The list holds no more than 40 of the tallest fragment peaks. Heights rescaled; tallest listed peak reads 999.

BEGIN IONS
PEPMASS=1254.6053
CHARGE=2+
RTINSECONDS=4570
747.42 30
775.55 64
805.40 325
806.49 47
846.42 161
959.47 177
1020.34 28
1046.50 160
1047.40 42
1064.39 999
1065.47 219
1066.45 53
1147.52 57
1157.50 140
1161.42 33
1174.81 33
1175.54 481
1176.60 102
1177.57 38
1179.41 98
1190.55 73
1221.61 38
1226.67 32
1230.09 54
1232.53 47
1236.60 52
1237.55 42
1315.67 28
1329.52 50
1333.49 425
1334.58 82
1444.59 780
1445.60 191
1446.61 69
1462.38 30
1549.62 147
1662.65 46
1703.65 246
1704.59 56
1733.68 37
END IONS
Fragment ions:
* 1064.39 = y12
* 1444.59 = b11
* 1175.54 = b8
* 1333.49 = y15
* 805.40 = y9
* 1703.65 = b14
* 1065.47 = y12 isotope
* 1445.60 = b11 isotope
* 959.47 = b6
* 846.42 = b5
* 1046.50 = b7
* 1549.62 = y17
* 1157.50 = b8-H2O
* 1176.60 = b8 isotope
* 1179.41 = y13
* 1334.58 = y15 isotope
* 1147.52 = a8
* 1704.59 = b14 isotope
* 1236.60 = y14
* 1329.52 = b10
* 806.49 = y9 isotope
* 1662.65 = y18
* 1237.55 = y14 isotope
* 1733.68 = y19
* 1161.42 = y13-H2O
* 747.42 = a4
* 1315.67 = y15-H2O
Proposed sequence: [TMT6plex]-IGC[Nethylmaleimide]FALSEPGN[Deamidated]GSDAGAASTTAR
Reliability: high, 90%
Other candidates: none
Chemical formula: C102[13C]4H167N28[15N]O39S
Calculated monoisotopic mass: 2507.1801 Da
Bond coverage: 9 of 22
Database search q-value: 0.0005
Protein match: Short-chain specific acyl-CoA dehydrogenase, mitochondrial (Acads, Q07417)
Taxon: Mus musculus
Neutral mass: 2507.196 Da
Residues the ladder does not order: I1-F4, G12-D14, A15-R23

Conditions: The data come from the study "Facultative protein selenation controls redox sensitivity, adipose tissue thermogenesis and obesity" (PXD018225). In terms of species, the sample is from Mus musculus. Enzyme used for proteolysis: trypsin. These are CID spectra acquired on LTQ Orbitrap Velos. Fragment masses are of low resolution, good to about 0.5 m/z.